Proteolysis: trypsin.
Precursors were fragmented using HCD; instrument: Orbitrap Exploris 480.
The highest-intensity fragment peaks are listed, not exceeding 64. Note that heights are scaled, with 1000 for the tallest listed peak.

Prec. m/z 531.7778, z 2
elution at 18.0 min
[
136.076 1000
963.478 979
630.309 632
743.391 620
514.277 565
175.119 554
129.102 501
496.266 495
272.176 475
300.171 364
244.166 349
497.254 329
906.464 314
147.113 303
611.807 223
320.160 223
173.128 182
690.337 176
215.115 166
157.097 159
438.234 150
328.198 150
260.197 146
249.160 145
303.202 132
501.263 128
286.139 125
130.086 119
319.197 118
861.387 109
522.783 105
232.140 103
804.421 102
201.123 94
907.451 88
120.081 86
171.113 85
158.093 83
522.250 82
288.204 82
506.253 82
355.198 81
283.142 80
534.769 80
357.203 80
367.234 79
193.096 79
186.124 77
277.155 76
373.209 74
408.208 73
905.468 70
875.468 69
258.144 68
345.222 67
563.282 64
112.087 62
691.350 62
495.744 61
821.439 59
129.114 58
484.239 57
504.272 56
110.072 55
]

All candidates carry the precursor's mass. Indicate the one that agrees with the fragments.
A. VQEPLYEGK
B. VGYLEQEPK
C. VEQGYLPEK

Answer: B

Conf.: 99%
Fragment matches: 136.076 (immonium Y); 963.478 (y8); 630.309 (y5); 743.391 (y6); 129.102 (a2); 244.166 (y2); 906.464 (y7); 147.113 (y1); 320.160 (b3); 690.337 (b6); 157.097 (b2); 249.160 (internal YL-CO); 501.263 (y4); 130.086 (y1-NH3); 355.198 (y3-H2O); 277.155 (internal YL); 373.209 (y3); 484.239 (y4-NH3)